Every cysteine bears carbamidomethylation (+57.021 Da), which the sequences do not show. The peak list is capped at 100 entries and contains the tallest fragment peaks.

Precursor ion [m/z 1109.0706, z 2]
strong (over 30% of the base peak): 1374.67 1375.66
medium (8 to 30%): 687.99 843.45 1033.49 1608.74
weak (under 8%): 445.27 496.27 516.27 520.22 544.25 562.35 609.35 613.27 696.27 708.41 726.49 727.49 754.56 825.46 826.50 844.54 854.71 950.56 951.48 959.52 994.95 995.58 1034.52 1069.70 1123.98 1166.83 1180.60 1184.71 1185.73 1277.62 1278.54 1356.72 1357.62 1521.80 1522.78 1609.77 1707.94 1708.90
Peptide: LDAPIVSFPPFPGNEANYLR (confidence 90%)
Mods: none; Calculated monoisotopic mass: 2216.1266 Da; Cleavages seen: 7 of 19; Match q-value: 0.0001; Protein match: Radial spoke head component 4A (LOC107049033, A0A8V0YSE6); Location: 401-420; Taxon: Gallus gallus; Residues whose order the peaks leave open: L1-A3, P4-I5, P10-F11, P12-R20
Peak assignments:
1033.49 y9
1277.62 y11
1374.67 y12
687.99 y12++
1521.80 y13
1608.74 y14
1707.94 y15
959.52 y17++
609.35 b6
843.45 b8
1184.71 b11
1357.62 y12-NH3
825.46 b8-H2O
826.50 b8-H2O isotope
844.54 b8 isotope
1034.52 y9 isotope
1185.73 b11 isotope
1278.54 y11 isotope
1375.66 y12 isotope
1522.78 y13 isotope
1609.77 y14 isotope
1708.90 y15 isotope

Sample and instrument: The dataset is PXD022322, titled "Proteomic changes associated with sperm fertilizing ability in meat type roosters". This one is from Gallus gallus. Sample details: material: spermatozoa. Protein cleavage by trypsin. Spectrometer: LTQ Orbitrap Velos. Low-resolution MS/MS; allow 0.5 m/z on fragment masses.